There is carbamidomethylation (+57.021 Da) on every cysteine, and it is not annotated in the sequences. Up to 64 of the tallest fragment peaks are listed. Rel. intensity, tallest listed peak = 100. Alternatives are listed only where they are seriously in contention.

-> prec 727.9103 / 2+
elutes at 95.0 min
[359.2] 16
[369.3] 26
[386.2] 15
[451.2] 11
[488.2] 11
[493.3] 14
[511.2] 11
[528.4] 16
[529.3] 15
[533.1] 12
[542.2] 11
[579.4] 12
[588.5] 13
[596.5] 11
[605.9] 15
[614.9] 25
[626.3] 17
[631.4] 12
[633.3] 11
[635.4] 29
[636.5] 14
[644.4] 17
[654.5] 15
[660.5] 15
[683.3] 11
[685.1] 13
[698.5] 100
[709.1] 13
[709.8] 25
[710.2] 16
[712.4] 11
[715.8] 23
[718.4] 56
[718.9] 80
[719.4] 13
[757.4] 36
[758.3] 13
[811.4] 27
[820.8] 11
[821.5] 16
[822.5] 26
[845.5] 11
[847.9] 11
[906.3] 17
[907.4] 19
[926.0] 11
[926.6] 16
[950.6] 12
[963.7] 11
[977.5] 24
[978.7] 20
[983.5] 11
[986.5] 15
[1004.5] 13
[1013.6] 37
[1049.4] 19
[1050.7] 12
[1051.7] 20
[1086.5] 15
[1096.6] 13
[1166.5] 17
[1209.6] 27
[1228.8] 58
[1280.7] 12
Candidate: IISQSDLPELLAR
Confidence: secure
Monoisotopic mass: 1453.8140 Da
Share of listed intensity explained: 40%
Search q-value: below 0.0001
Measured neutral mass: 1453.806 Da
Order not shown by the fragments: S3-Q4, P8-E9
Marked peaks:
[359.2] 16 = y3
[369.3] 26 = n/a
[386.2] 15 = n/a
[451.2] 11 = n/a
[488.2] 11 = n/a
[493.3] 14 = n/a
[511.2] 11 = b5-H2O
[528.4] 16 = n/a
[529.3] 15 = n/a
[533.1] 12 = n/a
[542.2] 11 = n/a
[579.4] 12 = n/a
[588.5] 13 = n/a
[596.5] 11 = n/a
[605.9] 15 = n/a
[614.9] 25 = y11^2
[626.3] 17 = b6-H2O
[631.4] 12 = n/a
[633.3] 11 = n/a
[635.4] 29 = n/a
[636.5] 14 = n/a
[644.4] 17 = b6
[654.5] 15 = n/a
[660.5] 15 = n/a
[683.3] 11 = n/a
[685.1] 13 = n/a
[698.5] 100 = y6
[709.1] 13 = n/a
[709.8] 25 = n/a
[710.2] 16 = n/a
[712.4] 11 = n/a
[715.8] 23 = n/a
[718.4] 56 = n/a
[718.9] 80 = precursor-H2O^2
[719.4] 13 = n/a
[757.4] 36 = b7
[758.3] 13 = b7 iso1
[811.4] 27 = y7
[820.8] 11 = n/a
[821.5] 16 = n/a
[822.5] 26 = n/a
[845.5] 11 = n/a
[847.9] 11 = n/a
[906.3] 17 = n/a
[907.4] 19 = n/a
[926.0] 11 = n/a
[926.6] 16 = y8
[950.6] 12 = n/a
[963.7] 11 = n/a
[977.5] 24 = n/a
[978.7] 20 = n/a
[983.5] 11 = b9
[986.5] 15 = n/a
[1004.5] 13 = n/a
[1013.6] 37 = y9
[1049.4] 19 = n/a
[1050.7] 12 = n/a
[1051.7] 20 = n/a
[1086.5] 15 = n/a
[1096.6] 13 = b10
[1166.5] 17 = n/a
[1209.6] 27 = b11
[1228.8] 58 = y11
[1280.7] 12 = b12

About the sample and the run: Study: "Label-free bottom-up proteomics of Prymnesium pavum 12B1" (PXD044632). Organism(s): Prymnesium parvum. Sample details: strain: 12B1; material: lyophilized cell pellet; extract: tryptic peptides (urea/SDS lysate). The proteins underwent trypsin digestion. Note that the data were acquired on Orbitrap Fusion with CID fragmentation. The fragment scans are low resolution (about ±0.5 m/z).